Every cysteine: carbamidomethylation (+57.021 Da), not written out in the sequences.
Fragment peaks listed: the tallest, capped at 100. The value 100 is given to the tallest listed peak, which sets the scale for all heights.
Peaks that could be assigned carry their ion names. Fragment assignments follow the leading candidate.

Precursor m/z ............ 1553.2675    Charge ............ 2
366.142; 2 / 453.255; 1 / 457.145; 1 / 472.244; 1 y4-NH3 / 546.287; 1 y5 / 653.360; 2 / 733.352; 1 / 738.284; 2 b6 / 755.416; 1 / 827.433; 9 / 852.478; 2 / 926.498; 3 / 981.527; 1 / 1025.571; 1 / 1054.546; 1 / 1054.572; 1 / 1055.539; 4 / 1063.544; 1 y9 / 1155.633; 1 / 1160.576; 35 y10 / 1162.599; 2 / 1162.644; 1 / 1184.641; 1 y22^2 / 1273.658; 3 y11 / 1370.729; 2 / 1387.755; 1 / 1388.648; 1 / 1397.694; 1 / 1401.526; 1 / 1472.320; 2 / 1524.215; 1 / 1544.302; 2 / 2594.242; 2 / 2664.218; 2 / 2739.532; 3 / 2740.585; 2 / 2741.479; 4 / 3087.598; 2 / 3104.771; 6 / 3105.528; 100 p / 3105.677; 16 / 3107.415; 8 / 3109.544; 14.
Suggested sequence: EAMNEYPASAVIENSLIIPPCFIGENVK
Estimated probability: 60%
Alternatives: other (40%)
Measured neutral mass: 3104.520 Da

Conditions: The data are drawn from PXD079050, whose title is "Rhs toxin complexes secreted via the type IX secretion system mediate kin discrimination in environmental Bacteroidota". Source species: Chryseobacterium nematophagum. Conditions of this sample: material: culture supernatant (secreted proteins); time: overnight culture; extract: TCA precipitation. Digestion protease: trypsin. Mass spectrometer used: timsTOF HT.